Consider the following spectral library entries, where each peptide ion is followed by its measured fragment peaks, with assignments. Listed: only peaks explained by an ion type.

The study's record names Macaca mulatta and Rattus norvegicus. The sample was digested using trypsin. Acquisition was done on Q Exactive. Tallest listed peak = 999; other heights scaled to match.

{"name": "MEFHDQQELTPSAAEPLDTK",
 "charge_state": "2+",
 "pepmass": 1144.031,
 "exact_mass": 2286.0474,
 "peaks": [[211.143, 35, "int. PL"], [230.149, 32, "y2-H2O"], [248.160, 363, "y2"], [253.092, 53, "int. HD"], [257.138, 40, "int. FH-CO"], [261.089, 50, "b2"], [285.134, 56, "int. FH"], [326.170, 183, "int. PLD"], [327.167, 48, "int. PSAA"], [345.176, 32, "y3-H2O"], [363.185, 139, "y3"], [400.160, 56, "int. FHD"], [427.217, 66, "int. PLDT"], [456.208, 89, "int. PSAAE"], [517.222, 92, "a4"], [545.215, 123, "b4"], [555.311, 111, "y5-H2O"], [573.322, 999, "y5"], [660.242, 234, "b5"], [684.353, 97, "y6-H2O"], [702.365, 113, "y6"], [773.400, 98, "y7"], [788.299, 156, "b6"], [844.440, 69, "y8"], [916.359, 154, "b7"], [931.464, 40, "y9"], [940.448, 35, "y17^2+"], [1010.517, 52, "y10-H2O"], [1028.524, 549, "y10"], [1045.399, 238, "b8"], [1129.571, 197, "y11"], [1141.464, 37, "b9-NH3"], [1158.483, 256, "b9"], [1231.540, 30, "a10"], [1241.522, 289, "b10-H2O"], [1259.531, 329, "b10"], [1353.687, 31, "y13-H2O"], [1371.693, 84, "y13"], [1482.737, 39, "y14-NH3"], [1496.650, 36, "b13-H2O"], [1499.745, 37, "y14"], [1514.646, 39, "b13"], [1585.687, 55, "b14"], [1714.734, 143, "b15"], [1742.848, 86, "y16"], [2039.891, 42, "b18"]]}
Confidence in the match: 0.99

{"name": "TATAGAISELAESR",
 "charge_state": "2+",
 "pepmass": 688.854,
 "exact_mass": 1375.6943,
 "peaks": [[101.071, 152, "int. AG-CO"], [102.055, 145, "imm E"], [129.066, 49, "int. AG"], [145.097, 364, "a2"], [155.082, 162, "b2-H2O"], [173.092, 532, "b2"], [175.119, 142, "y1"], [183.113, 55, "int. IS-H2O"], [200.103, 98, "int. AGA"], [201.123, 637, "int. IS"], [212.102, 115, "int. TAG-H2O"], [230.113, 154, "int. TAG"], [242.150, 50, "int. GAI"], [256.129, 312, "b3-H2O"], [262.152, 213, "y2"], [274.139, 170, "b3"], [301.149, 197, "int. ATAG"], [327.165, 174, "b4-H2O"], [384.186, 95, "b5-H2O"], [391.191, 55, "y3"], [455.222, 195, "b6-H2O"], [462.229, 123, "y4"], [473.234, 52, "b6"], [575.316, 200, "y5"], [704.353, 197, "y6"], [791.387, 999, "y7"], [904.474, 630, "y8"], [975.504, 237, "y9"], [1032.530, 874, "y10"], [1103.558, 404, "y11"], [1204.617, 201, "y12"]]}
Confidence in the match: 0.99